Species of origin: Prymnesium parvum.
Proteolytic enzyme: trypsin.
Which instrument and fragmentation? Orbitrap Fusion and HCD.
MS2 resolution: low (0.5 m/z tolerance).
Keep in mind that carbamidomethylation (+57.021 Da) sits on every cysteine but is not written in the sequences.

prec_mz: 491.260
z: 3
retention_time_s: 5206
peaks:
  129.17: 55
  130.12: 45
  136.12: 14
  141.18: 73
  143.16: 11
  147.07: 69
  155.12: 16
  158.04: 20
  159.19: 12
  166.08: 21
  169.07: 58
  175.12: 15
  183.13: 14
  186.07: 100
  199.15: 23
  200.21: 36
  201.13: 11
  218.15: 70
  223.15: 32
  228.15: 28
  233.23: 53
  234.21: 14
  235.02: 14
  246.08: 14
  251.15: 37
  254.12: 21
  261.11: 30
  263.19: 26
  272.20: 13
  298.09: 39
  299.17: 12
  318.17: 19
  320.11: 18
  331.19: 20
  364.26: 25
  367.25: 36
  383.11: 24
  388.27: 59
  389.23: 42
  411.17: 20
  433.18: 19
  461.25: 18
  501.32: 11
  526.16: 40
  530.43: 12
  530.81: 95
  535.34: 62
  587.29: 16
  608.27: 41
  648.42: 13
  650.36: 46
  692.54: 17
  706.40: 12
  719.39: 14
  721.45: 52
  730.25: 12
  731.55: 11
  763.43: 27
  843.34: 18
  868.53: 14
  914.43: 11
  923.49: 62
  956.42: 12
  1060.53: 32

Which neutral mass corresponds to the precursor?
1470.758 Da, where the mass equals 3 times (m/z − 1.00728).

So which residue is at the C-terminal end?
K, that is, lysine.

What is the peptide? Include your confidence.
ANLIHCIDFGLAK
Chance of being right: 99%
Competing matches: n/a

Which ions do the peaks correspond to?
147.07 is y1; 218.15 is y2; 331.19 is y3; 166.08 is y3²⁺; 388.27 is y4; 535.34 is y5; 650.36 is y6; 763.43 is y7; 923.49 is y8; 1060.53 is y9; 530.81 is y9²⁺; 587.29 is y10²⁺; 186.07 is b2; 129.17 is y1-H2O; 200.21 is y2-H2O; 169.07 is b2-NH3; 158.04 is a2

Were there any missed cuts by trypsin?
None were missed.

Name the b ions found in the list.
b2.

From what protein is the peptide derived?
non-specific serine/threonine protein kinase (AB1Y20_011094, A0AB34ILM8), residues 145 to 157.